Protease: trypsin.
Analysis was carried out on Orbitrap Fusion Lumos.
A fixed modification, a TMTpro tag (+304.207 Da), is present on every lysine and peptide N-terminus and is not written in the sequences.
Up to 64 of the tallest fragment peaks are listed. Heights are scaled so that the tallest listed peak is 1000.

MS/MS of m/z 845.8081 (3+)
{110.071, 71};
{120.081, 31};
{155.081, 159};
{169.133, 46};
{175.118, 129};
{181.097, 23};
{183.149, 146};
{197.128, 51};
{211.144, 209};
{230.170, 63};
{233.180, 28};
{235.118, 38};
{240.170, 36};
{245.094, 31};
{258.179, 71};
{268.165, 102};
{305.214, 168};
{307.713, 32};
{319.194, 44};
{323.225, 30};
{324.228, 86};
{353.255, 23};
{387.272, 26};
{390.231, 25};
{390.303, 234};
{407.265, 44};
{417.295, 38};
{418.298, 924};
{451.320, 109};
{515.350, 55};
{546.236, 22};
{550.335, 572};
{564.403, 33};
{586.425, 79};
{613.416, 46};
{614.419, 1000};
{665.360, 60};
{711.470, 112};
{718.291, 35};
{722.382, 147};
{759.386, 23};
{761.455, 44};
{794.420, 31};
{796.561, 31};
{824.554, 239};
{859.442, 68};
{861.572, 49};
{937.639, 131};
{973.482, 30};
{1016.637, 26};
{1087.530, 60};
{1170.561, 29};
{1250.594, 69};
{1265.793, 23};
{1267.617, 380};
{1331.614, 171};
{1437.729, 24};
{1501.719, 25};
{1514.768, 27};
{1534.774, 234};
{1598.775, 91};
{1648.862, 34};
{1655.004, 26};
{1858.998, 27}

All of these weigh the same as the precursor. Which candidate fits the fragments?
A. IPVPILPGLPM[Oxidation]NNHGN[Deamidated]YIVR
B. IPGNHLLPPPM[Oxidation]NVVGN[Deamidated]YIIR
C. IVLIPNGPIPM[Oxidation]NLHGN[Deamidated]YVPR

Candidate A: IPVPILPGLPM[Oxidation]NNHGN[Deamidated]YIVR.

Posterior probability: 0.90
Close rivals: IPVPILPGLP[Oxidation]MNNHGN[Deamidated]YIVR - 0.10
Peak identities (best match):
mz,ion
175.118,y1
387.272,y3
550.335,y4
665.360,y5
722.382,y6
859.442,y7
973.482,y8
1087.530,y9
1331.614,y11
1501.719,y13
1598.775,y14
418.298,b1
515.350,b2
614.419,b3
711.470,b4
824.554,b5
937.639,b6
1170.561,y10-CH4SO
1267.617,y11-CH4SO
1437.729,y13-CH4SO
1534.774,y14-CH4SO
390.303,a1
586.425,a3
796.561,a5
155.081,PG internal
169.133,PV-CO internal
183.149,PI-CO internal
197.128,PV internal
211.144,PI internal
245.094,PM[Oxidation] internal
268.165,LPG internal
324.228,PIL internal
407.265,PVPI internal
110.071,imm H
305.214,whole tag